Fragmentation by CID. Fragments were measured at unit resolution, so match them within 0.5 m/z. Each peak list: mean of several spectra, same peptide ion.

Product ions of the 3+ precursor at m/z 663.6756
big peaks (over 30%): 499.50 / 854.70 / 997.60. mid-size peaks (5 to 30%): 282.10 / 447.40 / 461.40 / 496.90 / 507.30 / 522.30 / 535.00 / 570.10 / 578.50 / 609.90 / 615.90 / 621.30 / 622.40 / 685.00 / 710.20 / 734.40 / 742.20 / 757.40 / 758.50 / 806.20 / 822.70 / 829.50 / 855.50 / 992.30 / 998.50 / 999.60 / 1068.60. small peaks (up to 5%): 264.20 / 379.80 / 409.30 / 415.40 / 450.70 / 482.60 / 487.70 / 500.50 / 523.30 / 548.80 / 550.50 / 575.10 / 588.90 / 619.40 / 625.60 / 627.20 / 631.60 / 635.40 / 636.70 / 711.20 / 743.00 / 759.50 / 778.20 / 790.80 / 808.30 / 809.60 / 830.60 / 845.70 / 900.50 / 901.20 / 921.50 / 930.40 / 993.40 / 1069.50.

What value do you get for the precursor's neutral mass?
Mass (neutral) 1988.005 Da, computed as (m/z − 1.00728) × 3.

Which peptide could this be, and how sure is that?
  SGHPGAPM(ox)GLAPAAHVLFSR (very high, 99%)

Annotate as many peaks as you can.
854.70 [y(17)(2+)] | 499.50 [y(9)(2+)] | 997.60 [y(9)] | 615.90 [y(18)(3+)] | 998.50 [y(9) 13C] | 570.10 [y(17)(3+)] | 742.20 [y(14)(2+)] | 496.90 [b(11)(2+)] | 522.30 [y(4)] | 621.30 [y(5)] | 461.40 [b(10)(2+)] | 535.00 [y(10)(2+)] | 829.50 [y(7)] | 282.10 [b(3)] | 734.40 [b(16)(2+)] | 1068.60 [y(10)] | 507.30 [b(6)] | 808.30 [b(9)] | 921.50 [b(10)] | 1069.50 [y(10) 13C] | 830.60 [y(7) 13C] | 409.30 [y(3)] | 523.30 [y(4) 13C] | 900.50 [y(8)]

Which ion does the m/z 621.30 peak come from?
m/z 621.30 corresponds to y(5), i.e. the last 5 residues (VLFSR), charge 1+.

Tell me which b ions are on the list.
b3, b6, b9, b10, b11 and b16.

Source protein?
Probable transketolase (SPBC2G5.05, Q9URM2), residues 30 to 49.

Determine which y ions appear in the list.
y3, y4, y5, y7, y8, y9, y10, y14, y17 and y18.